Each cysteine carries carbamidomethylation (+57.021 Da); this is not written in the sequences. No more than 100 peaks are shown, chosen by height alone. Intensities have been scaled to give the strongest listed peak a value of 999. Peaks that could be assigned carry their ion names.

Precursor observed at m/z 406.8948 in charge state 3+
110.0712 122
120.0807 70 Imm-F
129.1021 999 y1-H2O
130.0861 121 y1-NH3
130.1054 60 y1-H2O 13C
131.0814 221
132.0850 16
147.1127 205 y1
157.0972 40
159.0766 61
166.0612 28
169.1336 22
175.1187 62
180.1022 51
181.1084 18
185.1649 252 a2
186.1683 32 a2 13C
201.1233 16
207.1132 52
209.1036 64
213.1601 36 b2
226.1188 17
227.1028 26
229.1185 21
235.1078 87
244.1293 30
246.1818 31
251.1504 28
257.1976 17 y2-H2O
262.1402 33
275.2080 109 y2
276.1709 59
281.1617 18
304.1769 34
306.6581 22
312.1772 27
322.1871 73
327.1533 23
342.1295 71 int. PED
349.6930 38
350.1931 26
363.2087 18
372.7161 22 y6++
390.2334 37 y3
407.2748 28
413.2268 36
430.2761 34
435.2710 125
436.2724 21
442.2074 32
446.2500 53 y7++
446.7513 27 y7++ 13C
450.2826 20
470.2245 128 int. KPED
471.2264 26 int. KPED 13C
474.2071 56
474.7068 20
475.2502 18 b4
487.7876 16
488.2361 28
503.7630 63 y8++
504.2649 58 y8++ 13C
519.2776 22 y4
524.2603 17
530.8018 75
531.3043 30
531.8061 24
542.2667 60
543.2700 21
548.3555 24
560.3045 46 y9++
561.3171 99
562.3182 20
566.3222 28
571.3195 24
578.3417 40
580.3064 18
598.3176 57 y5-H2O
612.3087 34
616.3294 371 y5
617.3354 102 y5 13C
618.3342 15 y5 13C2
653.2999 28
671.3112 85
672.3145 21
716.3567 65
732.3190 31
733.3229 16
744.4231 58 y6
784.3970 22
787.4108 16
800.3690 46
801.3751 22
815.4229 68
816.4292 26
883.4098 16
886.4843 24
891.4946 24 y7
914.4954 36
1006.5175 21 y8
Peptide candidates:
1. VIDFKPEDKK, probability 99%
Chemical formula: C56H91N13O17; Precursor mass error: -2.5 ppm; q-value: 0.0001; From protein: 4-hydroxy-3-methylbut-2-enyl diphosphate reductase (ispH, A0A857DK34); Protein positions: 623-632; Organism: Dehalobacter restrictus; Neutral mass: 1217.663 Da; Order taken from the database: none

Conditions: In terms of species, the sample is from Dehalobacter restrictus. The protease used was trypsin. Spectra were recorded on Orbitrap Exploris 480 using HCD fragmentation.